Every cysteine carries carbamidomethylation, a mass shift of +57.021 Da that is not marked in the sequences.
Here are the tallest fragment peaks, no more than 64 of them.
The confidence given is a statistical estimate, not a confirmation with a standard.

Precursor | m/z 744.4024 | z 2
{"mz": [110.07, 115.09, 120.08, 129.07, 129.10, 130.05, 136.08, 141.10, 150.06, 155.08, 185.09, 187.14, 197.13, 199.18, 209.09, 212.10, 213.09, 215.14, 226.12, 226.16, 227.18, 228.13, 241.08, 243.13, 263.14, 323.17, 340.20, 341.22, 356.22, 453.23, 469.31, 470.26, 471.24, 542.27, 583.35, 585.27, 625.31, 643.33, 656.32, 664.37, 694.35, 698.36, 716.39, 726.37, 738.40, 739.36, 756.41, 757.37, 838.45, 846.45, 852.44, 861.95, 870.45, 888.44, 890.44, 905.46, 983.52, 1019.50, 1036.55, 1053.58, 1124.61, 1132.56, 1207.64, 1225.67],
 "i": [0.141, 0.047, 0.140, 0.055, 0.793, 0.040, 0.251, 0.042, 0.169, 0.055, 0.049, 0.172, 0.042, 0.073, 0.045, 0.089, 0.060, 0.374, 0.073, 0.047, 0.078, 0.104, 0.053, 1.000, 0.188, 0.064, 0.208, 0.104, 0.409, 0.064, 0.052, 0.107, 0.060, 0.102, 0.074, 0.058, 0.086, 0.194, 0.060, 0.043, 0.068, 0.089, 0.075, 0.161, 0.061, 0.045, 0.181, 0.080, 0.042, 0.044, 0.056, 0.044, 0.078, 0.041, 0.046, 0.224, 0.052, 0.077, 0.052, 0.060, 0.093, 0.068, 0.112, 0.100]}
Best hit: IEILNPNKMATLM 0.99
Mods: none; Calculated mass: 1486.7888 Da; Explained intensity: 53%; Cleavages seen: 8 of 12; Taxon: Homo sapiens; Neutral mass: 1486.790 Da; Order taken from the database: I1-E2, P6-M9
Assigned peaks: y1 = 150.06; int(IL-28) = 199.18; int(NP) = 212.10; a2 = 215.14; int(IL) = 227.18; int(LN) = 228.13; b2 = 243.13; y2 = 263.14; int(PNK) = 340.20; int(ILN) = 341.22; b3 = 356.22; y8^2 = 453.23; b4 = 469.31; int(EILN) = 470.26; int(PNKMA) = 542.27; b5 = 583.35; int(PNKMAT) = 643.33; y8-17 = 888.44; y8 = 905.46; y9 = 1019.50; b9-17 = 1036.55; b9 = 1053.58; b10 = 1124.61; b11-18 = 1207.64; b11 = 1225.67

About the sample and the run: This sample is of Homo sapiens origin. Experimental condition: strain: BT245; material: cells; genotype: H3K27M knockout (mutant H3F3A allele disrupted); health: diffuse midline glioma, H3K27-altered; treatment: untreated; medium: tumour stem medium; extract: HLA class I immunoprecipitation (W6/32). Enzyme: none (no digestion step). MS2 spectra: HCD, acquired on Orbitrap Exploris 480.